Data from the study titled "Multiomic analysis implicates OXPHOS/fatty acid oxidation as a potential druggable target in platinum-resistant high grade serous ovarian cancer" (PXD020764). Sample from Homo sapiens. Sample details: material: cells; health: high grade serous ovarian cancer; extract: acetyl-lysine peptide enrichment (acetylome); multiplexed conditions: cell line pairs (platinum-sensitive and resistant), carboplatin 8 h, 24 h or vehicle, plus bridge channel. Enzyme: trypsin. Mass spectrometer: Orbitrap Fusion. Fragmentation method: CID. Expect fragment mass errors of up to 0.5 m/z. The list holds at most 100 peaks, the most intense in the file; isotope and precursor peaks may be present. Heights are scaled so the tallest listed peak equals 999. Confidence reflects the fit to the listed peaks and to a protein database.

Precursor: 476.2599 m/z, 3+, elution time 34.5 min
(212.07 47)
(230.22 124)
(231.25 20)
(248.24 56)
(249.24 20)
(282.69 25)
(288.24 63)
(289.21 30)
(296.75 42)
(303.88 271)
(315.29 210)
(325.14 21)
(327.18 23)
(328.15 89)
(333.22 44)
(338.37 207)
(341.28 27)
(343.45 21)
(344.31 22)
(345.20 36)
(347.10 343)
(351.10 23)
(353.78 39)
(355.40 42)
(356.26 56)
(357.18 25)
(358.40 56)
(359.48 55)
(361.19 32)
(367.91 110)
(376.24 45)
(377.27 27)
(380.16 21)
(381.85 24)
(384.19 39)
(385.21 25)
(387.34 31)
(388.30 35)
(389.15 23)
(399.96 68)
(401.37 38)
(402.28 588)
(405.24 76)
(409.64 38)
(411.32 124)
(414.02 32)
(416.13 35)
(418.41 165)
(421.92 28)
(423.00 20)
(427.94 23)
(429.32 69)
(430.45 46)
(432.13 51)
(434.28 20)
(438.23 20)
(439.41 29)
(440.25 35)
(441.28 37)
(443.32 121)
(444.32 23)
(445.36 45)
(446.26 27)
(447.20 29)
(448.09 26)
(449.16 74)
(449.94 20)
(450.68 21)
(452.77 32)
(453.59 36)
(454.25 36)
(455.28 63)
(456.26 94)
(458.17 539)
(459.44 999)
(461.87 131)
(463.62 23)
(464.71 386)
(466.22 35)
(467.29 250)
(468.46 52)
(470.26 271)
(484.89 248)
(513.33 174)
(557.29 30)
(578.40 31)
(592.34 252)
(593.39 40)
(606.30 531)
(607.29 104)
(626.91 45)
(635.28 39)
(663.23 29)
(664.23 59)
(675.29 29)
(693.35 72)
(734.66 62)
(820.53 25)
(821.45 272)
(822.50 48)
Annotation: y2 +K(+42.01)R (345.20), y3 +G (402.28), y4 +G (459.44), y4^2+ (230.22), y5 +F (606.30), y5^2+ (303.88), y6^2+ +Q (367.91), y7^2+ +T (418.41), b2 +(+229.16)-QA (429.32), b3 +Y (592.34), b4 +T (693.35), b5 +Q (821.45), b6^2+ +F (484.89), b7^2+ +G (513.33), b5^2+ or b2-H2O (411.32), prec-H2O^3+ (470.26), b3 13C (593.39), y5 13C (607.29), b5 13C (822.50)
Suggested sequence: (+229.16)-QAYTQFGGK(+42.01)R, very high, 99%
Mods: a TMT 6/10/11-plex tag on the N-terminus and acetylation on K9 | Chemical formula: C61[13C]4H100N17[15N]O18 | Monoisotopic mass: 1425.7568 Da | Precursor mass error: +0.8 ppm | Explained intensity: 48% | Species: Homo sapiens | Measured neutral mass: 1425.758 Da